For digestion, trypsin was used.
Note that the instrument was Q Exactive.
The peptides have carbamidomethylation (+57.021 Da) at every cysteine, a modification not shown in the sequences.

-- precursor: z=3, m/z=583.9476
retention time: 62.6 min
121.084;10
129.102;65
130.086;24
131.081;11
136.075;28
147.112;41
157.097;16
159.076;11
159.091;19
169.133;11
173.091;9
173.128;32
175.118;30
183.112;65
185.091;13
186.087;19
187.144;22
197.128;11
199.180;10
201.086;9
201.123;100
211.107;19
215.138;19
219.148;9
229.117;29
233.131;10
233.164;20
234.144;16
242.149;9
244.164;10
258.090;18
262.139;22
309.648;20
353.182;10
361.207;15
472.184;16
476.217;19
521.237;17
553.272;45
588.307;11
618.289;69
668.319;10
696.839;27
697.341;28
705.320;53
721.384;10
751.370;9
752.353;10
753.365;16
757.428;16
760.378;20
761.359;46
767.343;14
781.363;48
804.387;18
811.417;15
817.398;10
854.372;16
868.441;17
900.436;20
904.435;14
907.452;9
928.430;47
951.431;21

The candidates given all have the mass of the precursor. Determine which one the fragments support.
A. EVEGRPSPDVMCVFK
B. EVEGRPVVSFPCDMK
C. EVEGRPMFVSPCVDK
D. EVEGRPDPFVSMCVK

Option C: EVEGRPMFVSPCVDK.

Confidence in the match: secure, 99%
Matched peaks:
  147.112 y1
  262.139 y2
  361.207 y3
  521.237 y4
  618.289 y5
  309.648 y5^2
  705.320 y6
  804.387 y7
  696.839 y12^2
  761.359 y13^2
  229.117 b2
  129.102 y1-H2O
  130.086 y1-NH3
  752.353 y13-H2O^2
  211.107 b2-H2O
  553.272 b5-H2O
  781.363 b7-H2O
  928.430 b8-H2O
  201.123 a2
  157.097 SP-CO internal
  185.091 SP internal
  258.090 PC internal
  472.184 PCVD internal
  697.341 y12^2 M+1